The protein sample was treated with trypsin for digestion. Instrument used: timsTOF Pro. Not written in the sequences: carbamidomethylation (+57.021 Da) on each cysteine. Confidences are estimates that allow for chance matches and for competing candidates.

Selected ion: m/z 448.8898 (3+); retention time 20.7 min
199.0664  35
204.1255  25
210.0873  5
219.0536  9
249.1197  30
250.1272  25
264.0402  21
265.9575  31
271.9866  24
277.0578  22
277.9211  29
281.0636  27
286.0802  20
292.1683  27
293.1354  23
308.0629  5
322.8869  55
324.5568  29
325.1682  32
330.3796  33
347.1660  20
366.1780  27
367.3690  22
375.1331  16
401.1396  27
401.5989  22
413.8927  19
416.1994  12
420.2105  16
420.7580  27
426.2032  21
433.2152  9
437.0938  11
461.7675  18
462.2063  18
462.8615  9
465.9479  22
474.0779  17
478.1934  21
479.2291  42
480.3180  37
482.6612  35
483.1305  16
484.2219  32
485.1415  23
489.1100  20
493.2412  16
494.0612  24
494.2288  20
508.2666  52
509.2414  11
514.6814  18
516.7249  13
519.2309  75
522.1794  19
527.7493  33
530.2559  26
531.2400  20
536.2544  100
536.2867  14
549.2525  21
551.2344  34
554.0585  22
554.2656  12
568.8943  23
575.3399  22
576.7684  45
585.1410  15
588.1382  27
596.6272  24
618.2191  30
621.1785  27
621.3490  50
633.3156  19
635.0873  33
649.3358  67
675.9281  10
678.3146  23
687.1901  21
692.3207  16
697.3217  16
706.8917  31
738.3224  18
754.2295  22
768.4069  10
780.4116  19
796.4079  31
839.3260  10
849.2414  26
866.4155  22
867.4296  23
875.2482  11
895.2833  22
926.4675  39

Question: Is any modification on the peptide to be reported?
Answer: Yes, the peptide has cyclisation to pyroglutamate on the N-terminus.

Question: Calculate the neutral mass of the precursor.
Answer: From (m/z − 1.00728) × 3 we get 1343.648 Da.

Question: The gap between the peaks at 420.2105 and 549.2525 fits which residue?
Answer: Delta = 129.0420; match: glutamate (E) (residue mass 129.0426).

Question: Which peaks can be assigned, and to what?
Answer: 420.21 is y4; 549.25 is y5; 866.42 is y8; 479.23 is b4; 536.25 is b5; 649.34 is b6; 325.17 is b6^2+; 796.41 is b7; 527.75 is b9^2+; 531.24 is y5-18; 678.31 is y6-18; 530.26 is y10-18^2+; 250.13 is b2-18; 462.21 is b4-17; 519.23 is b5-17; 768.41 is a7

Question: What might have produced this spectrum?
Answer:
- [Gln->pyro-Glu]-QRPNGIFEESGK 99%

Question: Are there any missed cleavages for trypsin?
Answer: The peptide contains none.

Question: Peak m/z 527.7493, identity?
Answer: m/z 527.7493 corresponds to b9^2+, i.e. the first 9 residues (QRPNGIFEE), charge 2+.

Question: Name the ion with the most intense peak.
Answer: m/z 536.2544 is labelled b5, which refers to the first 5 residues (QRPNG), charge 1+.